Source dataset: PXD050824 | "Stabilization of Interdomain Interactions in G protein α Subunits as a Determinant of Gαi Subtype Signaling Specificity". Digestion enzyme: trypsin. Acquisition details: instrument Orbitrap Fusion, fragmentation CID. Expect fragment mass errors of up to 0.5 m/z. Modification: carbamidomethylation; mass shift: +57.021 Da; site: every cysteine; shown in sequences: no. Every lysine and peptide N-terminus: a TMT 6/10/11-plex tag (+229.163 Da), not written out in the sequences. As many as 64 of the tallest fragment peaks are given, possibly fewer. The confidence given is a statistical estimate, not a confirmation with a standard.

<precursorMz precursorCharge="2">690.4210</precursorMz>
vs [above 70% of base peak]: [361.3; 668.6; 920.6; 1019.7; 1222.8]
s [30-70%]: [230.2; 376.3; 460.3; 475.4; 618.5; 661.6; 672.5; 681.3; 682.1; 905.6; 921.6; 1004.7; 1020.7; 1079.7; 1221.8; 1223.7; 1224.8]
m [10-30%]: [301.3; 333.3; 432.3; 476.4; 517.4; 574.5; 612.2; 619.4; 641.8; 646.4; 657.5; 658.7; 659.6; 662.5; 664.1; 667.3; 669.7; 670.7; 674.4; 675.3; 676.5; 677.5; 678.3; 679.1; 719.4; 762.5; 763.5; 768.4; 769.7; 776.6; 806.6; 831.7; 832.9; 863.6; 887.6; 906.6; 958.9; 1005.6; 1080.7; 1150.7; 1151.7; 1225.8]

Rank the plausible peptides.
MVGTTSVVK
Probability: 99%

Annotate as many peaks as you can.
y1+ +K = 376.3; y2+ +V = 475.4; y3+ +V = 574.5; y4+ +S = 661.6; y5+ +T = 762.5; y6+ +T = 863.6; y7+ +G = 920.6; y8+ +V = 1019.7; b1+ +M = 361.3; b2+ +V = 460.3; b3+ +G = 517.4; b4+ +T = 618.5; b5+ +T = 719.4; b6+ +S = 806.6; b7+ +V = 905.6; b8+ +V = 1004.7; b7-H2O+ = 887.6; a1+ = 333.3; a2+ = 432.3; prec-H2O++ = 681.3; y2+ M+1 = 476.4; b4+ M+1 = 619.4; y4+ M+1 = 662.5; b7+ M+1 = 906.6; y7+ M+1 = 921.6; b8+ M+1 = 1005.6; y8+ M+1 = 1020.7